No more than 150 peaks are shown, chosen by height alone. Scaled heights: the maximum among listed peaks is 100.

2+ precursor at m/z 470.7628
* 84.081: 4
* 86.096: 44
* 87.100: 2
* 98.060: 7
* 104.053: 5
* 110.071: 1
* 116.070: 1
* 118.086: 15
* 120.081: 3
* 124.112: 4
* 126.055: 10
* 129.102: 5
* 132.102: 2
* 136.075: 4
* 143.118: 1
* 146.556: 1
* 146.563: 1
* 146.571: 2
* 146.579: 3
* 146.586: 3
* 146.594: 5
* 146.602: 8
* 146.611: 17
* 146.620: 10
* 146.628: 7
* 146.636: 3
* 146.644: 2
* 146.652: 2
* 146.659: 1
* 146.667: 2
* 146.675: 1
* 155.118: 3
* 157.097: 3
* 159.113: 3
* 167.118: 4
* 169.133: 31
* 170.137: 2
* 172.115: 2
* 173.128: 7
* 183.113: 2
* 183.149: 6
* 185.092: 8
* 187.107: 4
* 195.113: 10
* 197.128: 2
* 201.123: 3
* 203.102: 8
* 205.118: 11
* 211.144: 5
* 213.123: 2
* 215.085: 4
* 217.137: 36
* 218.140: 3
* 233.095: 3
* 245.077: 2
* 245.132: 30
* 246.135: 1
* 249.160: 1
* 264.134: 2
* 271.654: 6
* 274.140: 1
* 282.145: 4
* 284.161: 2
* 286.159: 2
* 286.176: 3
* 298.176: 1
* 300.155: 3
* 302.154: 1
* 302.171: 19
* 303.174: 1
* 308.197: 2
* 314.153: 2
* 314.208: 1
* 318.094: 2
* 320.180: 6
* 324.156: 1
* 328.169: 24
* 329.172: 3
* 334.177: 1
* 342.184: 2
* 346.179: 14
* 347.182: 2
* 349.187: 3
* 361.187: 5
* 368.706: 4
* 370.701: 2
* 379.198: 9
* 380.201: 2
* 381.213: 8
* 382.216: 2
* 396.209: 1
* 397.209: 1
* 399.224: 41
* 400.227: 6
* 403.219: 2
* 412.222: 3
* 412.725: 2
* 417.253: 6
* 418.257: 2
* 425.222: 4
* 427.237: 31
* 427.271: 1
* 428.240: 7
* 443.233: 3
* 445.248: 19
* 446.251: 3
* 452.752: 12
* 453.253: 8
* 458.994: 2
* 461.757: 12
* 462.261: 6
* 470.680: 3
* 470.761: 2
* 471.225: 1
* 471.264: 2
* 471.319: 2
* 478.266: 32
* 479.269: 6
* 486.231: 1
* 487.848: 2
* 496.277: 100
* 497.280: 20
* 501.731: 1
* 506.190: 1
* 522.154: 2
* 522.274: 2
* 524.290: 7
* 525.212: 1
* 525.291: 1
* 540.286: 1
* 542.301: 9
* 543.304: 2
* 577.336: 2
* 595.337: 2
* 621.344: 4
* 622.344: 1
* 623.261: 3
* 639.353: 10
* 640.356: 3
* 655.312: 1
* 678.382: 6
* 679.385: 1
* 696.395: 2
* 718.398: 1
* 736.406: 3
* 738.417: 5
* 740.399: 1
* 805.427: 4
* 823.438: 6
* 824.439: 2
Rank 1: IMTVPPPSV (confidence 0.99)
Elemental formula: C43H73N9O12S | Calculated mass: 939.5099 Da | Share of listed intensity explained: 72% | Protein match: TraB domain-containing protein (TRABD, Q9H4I3) | Protein's organism: Homo sapiens
Ions assigned: y1+ at 118.09, y2+ at 205.12, y3+ at 302.17, y4+ at 399.22, y5+ at 496.28, y7+ at 696.40, b2+ at 245.13, b3+ at 346.18, b4+ at 445.25, b5+ at 542.30, b6+ at 639.35, b7+ at 736.41, b8+ at 823.44, y2-H2O+ at 187.11, y3-H2O+ at 284.16, y4-H2O+ at 381.21, y5-H2O+ at 478.27, y6-H2O+ at 577.34, y7-H2O+ at 678.38, b3-H2O+ at 328.17, b4-H2O+ at 427.24, b5-H2O+ at 524.29, b6-H2O+ at 621.34, b7-H2O+ at 718.40, b8-H2O+ at 805.43, a2+ at 217.14, a4+ at 417.25, p-H2O++ at 461.76, p++ at 470.76, internal PS-CO at 157.10, internal PP-CO at 167.12, internal VP-CO at 169.13, internal TV-CO at 173.13, internal TV-H2O at 183.11, internal PS at 185.09, internal PP at 195.11, internal VP at 197.13, internal TV at 201.12, internal MT-H2O at 215.09, internal MT at 233.10, internal PPS-H2O at 264.13, internal PPS at 282.15, internal TVP at 298.18, internal PPPS at 379.20, imm(L/I) at 86.10, imm(M) at 104.05, imm(L/I) 13C at 87.10, internal VP-CO 13C at 170.14, a2+ 13C at 218.14, b2+ 13C at 246.14, y3+ 13C at 303.17, b3-H2O+ 13C at 329.17, b3+ 13C at 347.18, internal PPPS 13C at 380.20, y4-H2O+ 13C at 382.22, y4+ 13C at 400.23, a4+ 13C at 418.26, b4-H2O+ 13C at 428.24, b4+ 13C at 446.25, p-H2O++ 13C at 462.26, y5-H2O+ 13C at 479.27, y5+ 13C at 497.28, b5-H2O+ 13C at 525.29, b5+ 13C at 543.30, b6-H2O+ 13C at 622.34, b6+ 13C at 640.36, y7-H2O+ 13C at 679.39, b8+ 13C at 824.44

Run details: The material is from Homo sapiens. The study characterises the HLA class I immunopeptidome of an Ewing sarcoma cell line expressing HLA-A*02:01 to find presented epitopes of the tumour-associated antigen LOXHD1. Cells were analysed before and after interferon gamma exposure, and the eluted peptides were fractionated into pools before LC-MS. The sample: run type: fraction series; strain: SK-N-MC expressing HLA-A*02:01; material: cells; health: Ewing sarcoma; treatment: interferon gamma; dose: 100 IU/mL; time: 24 h; extract: HLA class I peptides (bb7.2 immunoprecipitation); fraction: 7. No digest: the peptides were measured without adding a protease. Fragment spectra were generated by HCD and measured on Orbitrap Fusion.